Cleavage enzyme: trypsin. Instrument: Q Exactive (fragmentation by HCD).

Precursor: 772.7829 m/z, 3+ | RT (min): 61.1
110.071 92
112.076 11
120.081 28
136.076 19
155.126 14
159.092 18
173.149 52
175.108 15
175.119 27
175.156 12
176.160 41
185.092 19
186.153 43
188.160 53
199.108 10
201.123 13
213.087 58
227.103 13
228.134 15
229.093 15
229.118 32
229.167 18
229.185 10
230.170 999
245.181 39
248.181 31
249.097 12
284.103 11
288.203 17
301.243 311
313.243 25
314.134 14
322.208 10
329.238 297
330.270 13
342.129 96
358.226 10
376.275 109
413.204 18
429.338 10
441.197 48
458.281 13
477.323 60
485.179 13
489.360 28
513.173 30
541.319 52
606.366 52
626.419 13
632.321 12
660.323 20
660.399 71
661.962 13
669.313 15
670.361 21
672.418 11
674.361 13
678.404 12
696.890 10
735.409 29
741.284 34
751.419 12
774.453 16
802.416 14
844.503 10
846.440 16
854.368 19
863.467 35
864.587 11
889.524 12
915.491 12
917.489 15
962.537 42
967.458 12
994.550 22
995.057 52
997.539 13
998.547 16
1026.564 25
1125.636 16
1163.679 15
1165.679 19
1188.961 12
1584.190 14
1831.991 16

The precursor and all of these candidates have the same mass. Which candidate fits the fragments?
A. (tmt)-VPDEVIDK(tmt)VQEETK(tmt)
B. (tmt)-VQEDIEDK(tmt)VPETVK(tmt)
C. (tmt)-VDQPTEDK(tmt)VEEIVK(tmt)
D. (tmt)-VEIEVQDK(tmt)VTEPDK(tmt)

A: (tmt)-VPDEVIDK(tmt)VQEETK(tmt). Matched fragment ions of the b and y series: 13 for A, 3 for B, 3 for C and 4 for D.

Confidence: 99%
Fragment annotation: 376.275 (y1); 477.323 (y2); 606.366 (y3); 735.409 (y4); 863.467 (y5); 962.537 (y6); 660.399 (y7(2+)); 774.453 (y9(2+)); 994.550 (y13(2+)); 329.238 (b1); 541.319 (b3); 670.361 (b4); 997.539 (b7); 846.440 (y5-NH3); 751.419 (b5-H2O); 301.243 (a1); 342.129 (int. PDE); 441.197 (int. PDEV); 669.313 (int. PDEVID); 230.170 (intact tag); 998.547 (b7 13C)